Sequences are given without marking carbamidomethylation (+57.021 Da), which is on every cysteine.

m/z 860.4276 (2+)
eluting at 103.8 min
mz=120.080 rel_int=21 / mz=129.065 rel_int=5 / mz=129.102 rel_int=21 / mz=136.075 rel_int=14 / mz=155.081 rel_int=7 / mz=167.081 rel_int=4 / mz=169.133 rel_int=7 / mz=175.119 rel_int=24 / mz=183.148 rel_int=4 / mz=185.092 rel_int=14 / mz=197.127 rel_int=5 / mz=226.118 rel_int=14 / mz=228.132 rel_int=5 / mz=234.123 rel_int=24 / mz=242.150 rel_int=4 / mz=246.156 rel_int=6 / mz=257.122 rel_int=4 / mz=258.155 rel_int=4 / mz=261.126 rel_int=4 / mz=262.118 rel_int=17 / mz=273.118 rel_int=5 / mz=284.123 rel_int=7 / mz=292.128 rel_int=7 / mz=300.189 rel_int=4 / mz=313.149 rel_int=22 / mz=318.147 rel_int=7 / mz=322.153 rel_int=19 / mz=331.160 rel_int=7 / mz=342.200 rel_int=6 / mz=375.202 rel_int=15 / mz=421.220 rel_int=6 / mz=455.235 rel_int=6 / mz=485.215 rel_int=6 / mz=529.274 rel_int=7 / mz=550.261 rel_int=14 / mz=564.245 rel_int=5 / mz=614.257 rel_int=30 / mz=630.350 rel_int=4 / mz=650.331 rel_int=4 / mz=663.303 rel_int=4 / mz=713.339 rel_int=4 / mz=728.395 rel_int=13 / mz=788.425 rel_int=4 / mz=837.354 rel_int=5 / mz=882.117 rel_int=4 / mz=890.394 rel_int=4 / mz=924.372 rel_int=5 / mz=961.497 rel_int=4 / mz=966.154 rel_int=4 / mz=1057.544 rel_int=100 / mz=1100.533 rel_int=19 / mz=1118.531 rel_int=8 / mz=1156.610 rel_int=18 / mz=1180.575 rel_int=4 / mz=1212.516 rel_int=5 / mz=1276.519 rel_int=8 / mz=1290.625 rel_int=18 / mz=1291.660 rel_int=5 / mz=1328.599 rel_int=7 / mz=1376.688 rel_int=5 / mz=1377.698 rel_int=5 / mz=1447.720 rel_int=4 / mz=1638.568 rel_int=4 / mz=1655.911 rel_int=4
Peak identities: none
Peptide matches: none found
Neutral mass: 1718.841 Da

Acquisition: The sample was prepared from Mus musculus. Sample conditions: strain: Pkd1 flox/flox; Pax8rtTA; TetOCre; material: primary kidney cell culture; extract: anti-Anks3 immunoprecipitate, 75 kDa gel band. Peptides were produced with trypsin as the protease. For these measurements the instrument was Q Exactive Plus.